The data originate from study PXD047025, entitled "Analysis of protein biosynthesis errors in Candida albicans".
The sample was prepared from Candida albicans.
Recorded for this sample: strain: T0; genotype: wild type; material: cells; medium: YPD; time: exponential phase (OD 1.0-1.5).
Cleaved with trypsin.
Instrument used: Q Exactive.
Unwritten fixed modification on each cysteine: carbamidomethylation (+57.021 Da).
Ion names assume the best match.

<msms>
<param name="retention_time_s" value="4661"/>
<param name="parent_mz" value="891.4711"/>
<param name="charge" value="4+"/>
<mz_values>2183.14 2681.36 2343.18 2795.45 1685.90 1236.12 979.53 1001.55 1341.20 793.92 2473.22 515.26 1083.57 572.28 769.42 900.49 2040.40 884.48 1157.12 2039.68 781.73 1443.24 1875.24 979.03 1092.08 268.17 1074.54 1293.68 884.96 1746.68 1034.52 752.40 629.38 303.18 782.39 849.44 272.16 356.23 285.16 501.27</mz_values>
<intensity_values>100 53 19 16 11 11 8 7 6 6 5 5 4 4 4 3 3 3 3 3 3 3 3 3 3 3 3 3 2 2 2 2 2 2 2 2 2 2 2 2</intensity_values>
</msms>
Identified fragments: 2183.14: y21+, 2681.36: y26+, 2343.18: y22+, 1685.90: y16+, 1236.12: y24++, 1341.20: y26++, 793.92: y15++, 1083.57: y21-NH3++, 769.42: b8+, 900.49: y9+, 781.73: y22+++, 979.03: y19++, 1092.08: y21++, 268.17: internal-PLG, 752.40: b8-NH3+, 629.38: y6+, 272.16: b3+, 285.16: internal-GNI
What it could be:
  ASLNVGNILPLGACPEGTIVSNVEEKVGDRGALGR (0.90)
Monoisotopic mass: 3561.8573 Da
Protein: Large ribosomal subunit protein uL2 (RPL2, A0A1D8PF08)
Residues: 94-128
Precursor neutral mass: 3561.855 Da